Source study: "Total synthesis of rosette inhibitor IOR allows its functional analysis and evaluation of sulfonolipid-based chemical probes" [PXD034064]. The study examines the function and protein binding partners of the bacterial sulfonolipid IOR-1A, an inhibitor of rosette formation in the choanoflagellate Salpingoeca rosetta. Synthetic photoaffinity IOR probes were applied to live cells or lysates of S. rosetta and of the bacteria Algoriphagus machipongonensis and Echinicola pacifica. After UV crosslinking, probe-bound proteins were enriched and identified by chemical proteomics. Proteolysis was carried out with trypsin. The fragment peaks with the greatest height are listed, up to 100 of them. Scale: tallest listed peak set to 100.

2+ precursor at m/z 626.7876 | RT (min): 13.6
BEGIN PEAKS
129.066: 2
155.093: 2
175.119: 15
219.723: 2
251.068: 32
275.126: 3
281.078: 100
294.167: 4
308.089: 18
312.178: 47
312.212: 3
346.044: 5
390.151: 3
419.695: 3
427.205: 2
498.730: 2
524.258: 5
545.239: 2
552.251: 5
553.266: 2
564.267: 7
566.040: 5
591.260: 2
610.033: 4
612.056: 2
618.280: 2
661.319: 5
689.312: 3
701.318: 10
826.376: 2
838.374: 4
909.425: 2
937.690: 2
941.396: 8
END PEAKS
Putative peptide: AGQSAHHHDHR - secure, 99%
Elemental formula: C50H73N23O16
Calculated mass: 1251.5606 Da
Precursor mass error: +0.1 ppm
Protein match: Uncharacterized protein (PTSG_07104, F2UE26)
Protein positions: 336-346
Taxon: Salpingoeca rosetta
Observed mass: 1251.561 Da
Fragment matches: 175.119 y1, 312.178 y2, 427.205 y3, 564.267 y4, 701.318 y5, 838.374 y6, 419.695 y6^2+, 909.425 y7, 498.730 y8^2+, 129.066 b2, 552.251 b6, 689.312 b7, 826.376 b8, 941.396 b9, 294.167 y2-18, 524.258 a6, 661.319 a7, 618.280 p-17^2+, 390.151 int(HHD)